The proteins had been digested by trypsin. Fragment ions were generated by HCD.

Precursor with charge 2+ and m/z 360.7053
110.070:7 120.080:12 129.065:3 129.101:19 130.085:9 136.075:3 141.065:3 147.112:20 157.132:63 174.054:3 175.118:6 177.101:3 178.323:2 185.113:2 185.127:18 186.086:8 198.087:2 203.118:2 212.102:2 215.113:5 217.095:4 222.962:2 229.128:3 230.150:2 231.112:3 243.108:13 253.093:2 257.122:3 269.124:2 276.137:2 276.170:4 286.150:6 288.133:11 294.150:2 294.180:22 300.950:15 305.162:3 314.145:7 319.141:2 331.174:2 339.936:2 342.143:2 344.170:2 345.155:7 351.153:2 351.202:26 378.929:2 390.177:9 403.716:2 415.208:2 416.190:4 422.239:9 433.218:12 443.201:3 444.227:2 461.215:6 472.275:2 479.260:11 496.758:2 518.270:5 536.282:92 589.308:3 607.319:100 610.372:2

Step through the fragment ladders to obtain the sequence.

For the precursor at m/z 360.7053 in charge state 2+, the neutral mass is 719.396 Da.

y series, C-terminal end first, starting from the mass of water plus a proton (19.018):
y1 147.112: +128.094 = K
y2 294.180: +147.068 = F
y3 351.202: +57.022 = G
y4 422.239: +71.037 = A
y5 479.260: +57.021 = G
y6 536.282: +57.022 = G
y7 607.319: +71.037 = A
MH+ minus the last y ion: 113.08 = L/I

Assigned peptide LAGGAGFK, theoretical mass 719.397 Da. Caveat: nothing in these steps tells L from I.

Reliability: 0.99
Interpreted peaks:
  147.11 y1 +K
  294.18 y2 +F
  351.20 y3 +G
  422.24 y4 +A
  479.26 y5 +G
  536.28 y6 +G
  607.32 y7 +A
  185.13 b2 +LA
  129.10 y1-H2O
  130.09 y1-NH3
  276.17 y2-H2O
  157.13 a2
  129.07 int AG
  186.09 int AGG
  243.11 int GGAG
  257.12 int AGGA
  120.08 imm. F